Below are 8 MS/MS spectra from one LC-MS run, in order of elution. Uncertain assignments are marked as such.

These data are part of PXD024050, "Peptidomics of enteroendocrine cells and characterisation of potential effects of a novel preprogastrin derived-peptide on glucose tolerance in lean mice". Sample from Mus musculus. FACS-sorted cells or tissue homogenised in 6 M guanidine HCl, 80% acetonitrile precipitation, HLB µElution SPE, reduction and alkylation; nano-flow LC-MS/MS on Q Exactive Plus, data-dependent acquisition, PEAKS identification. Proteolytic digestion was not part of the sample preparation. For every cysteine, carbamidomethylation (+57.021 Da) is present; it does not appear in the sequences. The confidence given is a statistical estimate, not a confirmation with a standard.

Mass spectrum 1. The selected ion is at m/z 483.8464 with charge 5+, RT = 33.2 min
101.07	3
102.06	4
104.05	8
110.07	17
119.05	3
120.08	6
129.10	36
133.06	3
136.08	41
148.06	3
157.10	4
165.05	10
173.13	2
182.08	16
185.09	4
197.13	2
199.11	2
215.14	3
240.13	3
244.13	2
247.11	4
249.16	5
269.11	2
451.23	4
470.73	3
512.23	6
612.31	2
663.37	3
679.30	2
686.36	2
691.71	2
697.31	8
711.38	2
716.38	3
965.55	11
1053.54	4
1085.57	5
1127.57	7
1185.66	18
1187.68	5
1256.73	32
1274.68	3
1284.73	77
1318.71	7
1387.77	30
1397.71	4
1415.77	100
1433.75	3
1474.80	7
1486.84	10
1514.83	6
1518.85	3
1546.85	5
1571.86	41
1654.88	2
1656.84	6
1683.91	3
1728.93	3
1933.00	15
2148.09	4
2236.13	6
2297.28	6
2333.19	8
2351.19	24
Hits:
* PSIVGRPRHQGVMVGM[Oxidation]GQKDSY | low
* PSIVGRPRHQGVM[Oxidation]VGMGQKDSY | very low
Interpreted peaks under the best match:
104.05 immonium M
110.07 immonium H
136.08 immonium Y
157.10 a2
182.08 y1
185.09 b2
244.13 int KD
269.11 y2
512.23 y4
697.31 y6
1185.66 b11
1256.73 a12
1284.73 b12
1387.77 a13
1415.77 b13
1486.84 a14
1514.83 b14
1571.86 b15
1654.88 b16-CH4SO

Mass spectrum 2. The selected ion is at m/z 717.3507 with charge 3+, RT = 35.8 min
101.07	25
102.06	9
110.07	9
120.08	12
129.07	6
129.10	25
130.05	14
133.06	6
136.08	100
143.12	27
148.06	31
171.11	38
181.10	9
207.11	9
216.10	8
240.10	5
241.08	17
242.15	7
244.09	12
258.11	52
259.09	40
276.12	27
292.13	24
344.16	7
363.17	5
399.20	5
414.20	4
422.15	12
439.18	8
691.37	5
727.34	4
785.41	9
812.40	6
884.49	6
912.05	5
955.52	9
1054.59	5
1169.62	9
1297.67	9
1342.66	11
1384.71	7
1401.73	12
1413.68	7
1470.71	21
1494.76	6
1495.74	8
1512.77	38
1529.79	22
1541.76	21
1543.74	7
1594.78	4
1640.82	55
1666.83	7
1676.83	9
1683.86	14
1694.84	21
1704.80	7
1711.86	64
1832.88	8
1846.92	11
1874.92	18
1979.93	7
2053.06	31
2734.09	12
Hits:
* VAAGDDKKGIVDQSQQAYQE | high
Modifications: none
Formula: C90H144N26O35
Precursor error: +0.7 ppm
Share of listed intensity explained: 70%
Cleavages seen: 14 of 19
Protein's organism: Mus musculus
Interpreted peaks:
102.06 immonium E
129.07 int AG
130.05 y1-H2O
136.08 immonium Y
143.12 a2
148.06 y1
171.11 b2
216.10 int QS
242.15 b3
244.09 int DQ
258.11 y2-H2O
259.09 y2-NH3
276.12 y2
292.13 int YQ
344.16 int QSQ
363.17 int QAY
414.20 b5
422.15 y3-NH3
439.18 y3
785.41 b8
812.40 b16-NH3^2
955.52 b10
1054.59 b11
1169.62 b12
1297.67 b13
1384.71 b14
1494.76 b15-H2O
1495.74 b15-NH3
1512.77 b15
1640.82 b16
1683.86 a17
1694.84 b17-NH3
1711.86 b17
1846.92 a18
1874.92 b18
1979.93 y18

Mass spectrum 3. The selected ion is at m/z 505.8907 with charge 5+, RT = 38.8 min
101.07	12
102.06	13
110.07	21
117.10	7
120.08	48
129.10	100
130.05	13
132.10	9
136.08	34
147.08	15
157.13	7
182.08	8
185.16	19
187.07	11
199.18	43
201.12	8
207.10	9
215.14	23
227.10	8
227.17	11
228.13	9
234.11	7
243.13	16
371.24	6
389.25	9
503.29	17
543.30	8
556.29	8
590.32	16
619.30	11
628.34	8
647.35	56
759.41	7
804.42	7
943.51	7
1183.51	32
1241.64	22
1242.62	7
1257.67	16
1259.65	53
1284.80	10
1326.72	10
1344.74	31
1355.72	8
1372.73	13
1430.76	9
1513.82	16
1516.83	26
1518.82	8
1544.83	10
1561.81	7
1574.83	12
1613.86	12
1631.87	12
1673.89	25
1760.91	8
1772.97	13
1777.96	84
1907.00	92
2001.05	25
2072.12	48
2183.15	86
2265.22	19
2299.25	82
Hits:
* IIVQNGKVVGVKSEGEIARCKQL | fairly high
Modifications: only the fixed ones
Formula: C109H193N33O33S
Precursor error: +0.5 ppm
Share of listed intensity explained: 27%
Cleavages seen: 7 of 22
Protein's organism: Mus musculus
Interpreted peaks:
101.07 immonium Q
102.06 immonium E
132.10 y1
199.18 a2
227.17 b2
243.13 y2-NH3
759.41 y13^2
1574.83 y14
1673.89 y15
1772.97 y16
2072.12 y19
2183.15 y20-NH3
2299.25 y21

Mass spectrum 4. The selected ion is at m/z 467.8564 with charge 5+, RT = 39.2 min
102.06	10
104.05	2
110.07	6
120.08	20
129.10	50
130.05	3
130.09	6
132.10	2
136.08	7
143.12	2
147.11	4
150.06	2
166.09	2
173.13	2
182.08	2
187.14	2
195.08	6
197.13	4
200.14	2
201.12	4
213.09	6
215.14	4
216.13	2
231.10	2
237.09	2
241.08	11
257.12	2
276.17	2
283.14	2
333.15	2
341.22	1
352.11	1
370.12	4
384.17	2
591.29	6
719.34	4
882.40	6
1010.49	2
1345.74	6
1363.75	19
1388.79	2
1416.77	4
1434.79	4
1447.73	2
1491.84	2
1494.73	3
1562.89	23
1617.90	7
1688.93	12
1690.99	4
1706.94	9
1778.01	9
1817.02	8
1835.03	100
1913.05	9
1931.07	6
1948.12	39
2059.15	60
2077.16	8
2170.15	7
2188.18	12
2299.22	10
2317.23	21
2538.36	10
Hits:
* EEELGSKAKFAGRSFRNPLAK | fairly high
Modifications: none
Formula: C103H167N31O31
Precursor error: +0.5 ppm
Share of listed intensity explained: 68%
Cleavages seen: 9 of 20
Protein's organism: Mus musculus
Interpreted peaks:
102.06 a1
120.08 immonium F
129.10 y1-H2O
130.09 y1-NH3
147.11 y1
200.14 y2-H2O
201.12 y2-NH3
216.13 int SK
231.10 a2
241.08 b2-H2O
276.17 int KF
370.12 b3-H2O
1345.74 y12-H2O
1363.75 y12
1491.84 y13
1562.89 y14
1690.99 y15
1778.01 y16
1817.02 y17-H2O
1835.03 y17
1948.12 y18
2059.15 y19-H2O
2077.16 y19
2188.18 y20-H2O

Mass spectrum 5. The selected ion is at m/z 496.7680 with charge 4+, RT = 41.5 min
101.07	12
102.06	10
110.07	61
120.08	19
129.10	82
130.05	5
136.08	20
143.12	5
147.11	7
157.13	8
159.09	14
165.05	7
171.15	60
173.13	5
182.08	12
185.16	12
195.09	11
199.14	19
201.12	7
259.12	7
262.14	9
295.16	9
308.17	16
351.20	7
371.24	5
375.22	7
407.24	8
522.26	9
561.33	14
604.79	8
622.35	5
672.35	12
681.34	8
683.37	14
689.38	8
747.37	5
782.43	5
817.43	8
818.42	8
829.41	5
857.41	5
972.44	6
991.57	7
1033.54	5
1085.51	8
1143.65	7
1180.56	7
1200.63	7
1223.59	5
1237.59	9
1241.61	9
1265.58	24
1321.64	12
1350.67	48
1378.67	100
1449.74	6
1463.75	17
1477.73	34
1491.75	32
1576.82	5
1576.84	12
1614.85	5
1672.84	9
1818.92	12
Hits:
* VVIGHVDSGKSTTTGHLIY | fairly high
Modifications: none
Formula: C88H142N24O28
Precursor error: +0.2 ppm
Share of listed intensity explained: 24%
Cleavages seen: 5 of 18
Interpreted peaks:
110.07 immonium H
136.08 immonium Y
171.15 a2
182.08 y1
199.14 b2
295.16 y2
308.17 int IGH
407.24 int VIGH
681.34 y13-H2O^2
1576.82 b16
1672.84 y16

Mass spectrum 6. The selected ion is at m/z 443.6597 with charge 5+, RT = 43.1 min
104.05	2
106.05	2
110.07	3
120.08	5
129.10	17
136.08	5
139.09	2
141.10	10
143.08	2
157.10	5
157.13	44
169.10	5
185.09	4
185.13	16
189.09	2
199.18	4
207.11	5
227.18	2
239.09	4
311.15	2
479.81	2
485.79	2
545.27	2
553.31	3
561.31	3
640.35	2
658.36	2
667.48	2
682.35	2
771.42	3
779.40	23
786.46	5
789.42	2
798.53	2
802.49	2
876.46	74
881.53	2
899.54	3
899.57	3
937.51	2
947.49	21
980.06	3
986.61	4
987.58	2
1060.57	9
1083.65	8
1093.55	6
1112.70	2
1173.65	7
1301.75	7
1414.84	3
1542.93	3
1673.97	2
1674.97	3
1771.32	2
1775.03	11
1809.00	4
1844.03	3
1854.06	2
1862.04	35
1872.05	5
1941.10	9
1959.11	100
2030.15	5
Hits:
* ALAPSTMKIKIIAPPERKYS | high
Modifications: none
Formula: C101H172N26O27S
Precursor error: +0.7 ppm
Share of listed intensity explained: 80%
Cleavages seen: 16 of 19
Interpreted peaks:
104.05 immonium M
106.05 y1
136.08 immonium Y
141.10 int AP-CO
157.10 int PS-CO
157.13 a2
169.10 int AP
185.09 int PS
185.13 b2
189.09 int ST
199.18 int II-CO
227.18 int II
545.27 int PSTMK
553.31 y4
658.36 int PSTMKI
682.35 y5
779.40 y6
876.46 y7
947.49 y8
980.06 y17^2
1060.57 y9
1173.65 y10
1301.75 y11
1414.84 y12
1542.93 y13
1673.97 y14
1674.97 y14 isotope
1775.03 y15
1844.03 y16-H2O
1862.04 y16
1941.10 y17-H2O
1959.11 y17
2030.15 y18

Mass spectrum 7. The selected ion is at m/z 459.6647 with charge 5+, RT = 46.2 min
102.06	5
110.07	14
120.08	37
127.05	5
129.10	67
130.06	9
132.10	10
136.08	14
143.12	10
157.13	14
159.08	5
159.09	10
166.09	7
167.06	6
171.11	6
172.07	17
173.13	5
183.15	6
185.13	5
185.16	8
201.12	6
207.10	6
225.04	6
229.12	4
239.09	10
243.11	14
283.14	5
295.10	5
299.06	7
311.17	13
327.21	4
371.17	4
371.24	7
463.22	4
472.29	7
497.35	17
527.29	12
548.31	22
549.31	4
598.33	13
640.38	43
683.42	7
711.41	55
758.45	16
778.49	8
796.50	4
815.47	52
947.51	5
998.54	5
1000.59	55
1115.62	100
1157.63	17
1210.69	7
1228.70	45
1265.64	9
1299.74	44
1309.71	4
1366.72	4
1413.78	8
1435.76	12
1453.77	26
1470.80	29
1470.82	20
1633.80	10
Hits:
* LGRVVDALGNAIDGKGPIGSKTR | high
Modifications: none
Formula: C98H172N32O31
Precursor error: +0.2 ppm
Share of listed intensity explained: 58%
Cleavages seen: 14 of 22
Protein's organism: Mus musculus
Interpreted peaks:
143.12 a2
157.13 int AL-CO
171.11 b2
172.07 int GN
185.13 int AL
201.12 int ID-CO
229.12 int ID
243.11 int GNA
327.21 b3
472.29 y9^2
548.31 y5
549.31 y11-H2O^2
640.38 b6
711.41 b7
758.45 y7
815.47 y8
1000.59 y10
1115.62 y11
1210.69 y12-H2O
1228.70 y12
1299.74 y13
1413.78 y14
1453.77 y15-NH3
1470.80 y15

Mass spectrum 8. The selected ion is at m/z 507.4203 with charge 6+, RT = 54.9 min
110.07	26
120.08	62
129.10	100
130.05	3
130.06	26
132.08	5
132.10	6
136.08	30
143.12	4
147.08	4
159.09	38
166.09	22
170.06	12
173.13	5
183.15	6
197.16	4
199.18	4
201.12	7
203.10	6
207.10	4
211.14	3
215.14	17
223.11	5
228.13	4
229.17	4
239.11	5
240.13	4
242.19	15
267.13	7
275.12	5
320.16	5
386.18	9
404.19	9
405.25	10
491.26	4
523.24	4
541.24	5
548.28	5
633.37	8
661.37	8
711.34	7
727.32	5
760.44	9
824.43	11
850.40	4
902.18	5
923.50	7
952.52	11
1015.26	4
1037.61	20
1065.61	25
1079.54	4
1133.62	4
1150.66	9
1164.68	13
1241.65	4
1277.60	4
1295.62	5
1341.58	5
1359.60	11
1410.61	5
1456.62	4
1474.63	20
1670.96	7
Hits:
* LKYPIEHGIITNWDDM[Oxidation]EKIWHHTF | fairly high
Modifications: oxidation on M16
Formula: C142H203N35O38S
Precursor error: +1.1 ppm
Share of listed intensity explained: 48%
Cleavages seen: 11 of 23
Interpreted peaks:
110.07 immonium H
120.08 immonium F
136.08 immonium Y
159.09 immonium W
166.09 y1
183.15 int PI-CO
211.14 int PI
215.14 int IT
239.11 int HT
242.19 b2
267.13 y2
275.12 int HH
386.18 y3-H2O
404.19 y3
405.25 b3
523.24 y4-H2O
541.24 y4
633.37 b11^2
727.32 y5
1079.54 y8-H2O
1164.68 b10
1341.58 y10-H2O
1359.60 y10
1456.62 y11-H2O
1474.63 y11